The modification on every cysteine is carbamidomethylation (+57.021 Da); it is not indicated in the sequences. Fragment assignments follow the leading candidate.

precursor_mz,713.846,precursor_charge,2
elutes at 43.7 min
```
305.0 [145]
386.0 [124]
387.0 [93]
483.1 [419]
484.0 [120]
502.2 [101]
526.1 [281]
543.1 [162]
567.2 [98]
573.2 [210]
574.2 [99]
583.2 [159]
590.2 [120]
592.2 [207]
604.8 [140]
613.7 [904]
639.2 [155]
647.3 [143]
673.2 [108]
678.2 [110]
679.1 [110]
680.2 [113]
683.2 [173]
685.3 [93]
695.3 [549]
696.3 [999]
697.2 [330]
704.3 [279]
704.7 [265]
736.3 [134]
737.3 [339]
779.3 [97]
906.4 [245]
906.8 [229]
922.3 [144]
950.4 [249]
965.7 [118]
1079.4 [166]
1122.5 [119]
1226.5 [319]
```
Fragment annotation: 305.0 = y3; 590.2 = y6; 737.3 = y7; 950.4 = y9; 1079.4 = y10; 1226.5 = y11; 613.7 = y11^2; 1122.5 = b10; 604.8 = y11-18^2; 673.2 = b6-17; 573.2 = b5-18 or y6-17; 704.7 = parent-18^2
Candidate: TVFENVM[+15.9949]EGVASK
Probability: 99%
Lower-ranked matches: none
Mods: oxidation on M7; Chemical formula: C61H99N15O22S; Theoretical neutral mass: 1425.6810 Da; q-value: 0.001; Order not fixed by the main ion series: T1-V2, N5-V6, E8-V10, A11-K13

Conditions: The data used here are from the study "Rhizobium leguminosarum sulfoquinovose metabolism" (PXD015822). Organism of origin: Rhizobium cf. leguminosarum. Recorded for this sample: material: whole cell lysate; treatment: sulfoquinovose. Protease: trypsin. The peptide ions were fragmented by CID; the mass spectrometer was LTQ Orbitrap Elite. MS2 resolution: low (0.5 m/z tolerance).